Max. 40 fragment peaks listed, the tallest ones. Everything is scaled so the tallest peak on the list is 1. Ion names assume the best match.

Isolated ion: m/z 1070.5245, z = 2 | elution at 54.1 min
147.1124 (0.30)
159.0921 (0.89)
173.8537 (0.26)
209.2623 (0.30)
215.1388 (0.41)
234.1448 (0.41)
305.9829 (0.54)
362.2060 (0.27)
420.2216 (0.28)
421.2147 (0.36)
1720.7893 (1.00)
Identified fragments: y1 (147.1124); Imm-W (159.0921); b2 (215.1388); y2 (234.1448); b3 (362.2060); y3 (420.2216); b15 (1720.7893)
Proposed sequence: TLFVAGERC[+57.0215]DVETLEWSK
ID confidence: 90%
Molecular formula: C94H146N24O31S
Explained intensity: 71%
Cleavages seen: 5 of 17
Neutral mass: 2139.034 Da
Residues the ladder does not order: T1-L2, V4-E15

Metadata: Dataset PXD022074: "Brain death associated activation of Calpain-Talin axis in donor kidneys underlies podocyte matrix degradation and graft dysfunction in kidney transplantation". Derived from Homo sapiens. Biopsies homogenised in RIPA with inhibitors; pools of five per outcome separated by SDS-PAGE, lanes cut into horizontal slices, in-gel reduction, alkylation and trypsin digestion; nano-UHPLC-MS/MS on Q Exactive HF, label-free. Experimental condition: run type: fraction series; material: kidney cortex biopsy, pooled; fraction: gel slice 10. Proteolysis was carried out with trypsin. Acquisition was done on Q Exactive HF.